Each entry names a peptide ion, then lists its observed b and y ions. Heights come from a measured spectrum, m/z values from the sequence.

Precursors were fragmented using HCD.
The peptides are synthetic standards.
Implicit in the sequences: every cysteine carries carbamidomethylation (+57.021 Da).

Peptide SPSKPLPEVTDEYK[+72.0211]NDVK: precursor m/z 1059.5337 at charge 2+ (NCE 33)
147.113 | 19% <y1>
185.092 | 78% <b2>
246.181 | 29% <y2>
272.124 | 45% <b3>
361.208 | 10% <y3>
400.219 | 62% <b4>
475.251 | 21% <y4>
497.272 | 9% <b5>
610.356 | 39% <b6>
675.367 | 21% <y5>
754.859 | 18% <y12^2>
811.401 | 4% <y13^2>
836.451 | 5% <b8>
838.430 | 27% <y6>
923.975 | 8% <y15^2>
935.520 | 9% <b9>
967.473 | 29% <y7>
967.491 | 29% <y16^2>
1082.500 | 17% <y8>
1151.594 | 6% <b11>
1183.548 | 24% <y9>
1280.637 | 5% <b12>
1282.616 | 11% <y10>
1411.659 | 7% <y11>
1443.700 | 8% <b13>
1508.712 | 100% <y12>
1621.796 | 11% <y13>
1718.848 | 85% <y14>
1872.886 | 6% <b16>

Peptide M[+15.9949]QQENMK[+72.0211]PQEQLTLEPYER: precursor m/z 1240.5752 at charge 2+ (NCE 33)
175.119 | 20% <y1>
276.101 | 15% <b2>
304.162 | 8% <y2>
564.278 | 62% <y4>
693.320 | 20% <y5>
907.452 | 11% <y7>
1502.749 | 100% <y12>

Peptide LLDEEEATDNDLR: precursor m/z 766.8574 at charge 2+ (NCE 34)
175.119 | 45% <y1>
227.175 | 21% <b2>
288.203 | 100% <y2>
342.202 | 20% <b3>
403.230 | 6% <y3>
517.273 | 26% <y4>
632.300 | 10% <y5>
733.348 | 29% <y6>
804.385 | 39% <y7>
933.427 | 43% <y8>
1062.470 | 32% <y9>
1191.512 | 34% <y10>
1306.539 | 57% <y11>

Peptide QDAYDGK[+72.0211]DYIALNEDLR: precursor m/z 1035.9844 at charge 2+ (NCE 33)
175.119 | 35% <y1>
244.093 | 39% <b2>
288.203 | 77% <y2>
315.130 | 43% <b3>
403.230 | 12% <y3>
478.193 | 9% <b4>
532.273 | 8% <y4>
646.315 | 32% <y5>
759.400 | 40% <y6>
830.437 | 100% <y7>
943.521 | 33% <y8>
1106.584 | 56% <y9>
1221.611 | 63% <y10>
1421.727 | 15% <y11>
1478.749 | 42% <y12>
1593.776 | 37% <y13>
1756.839 | 14% <y14>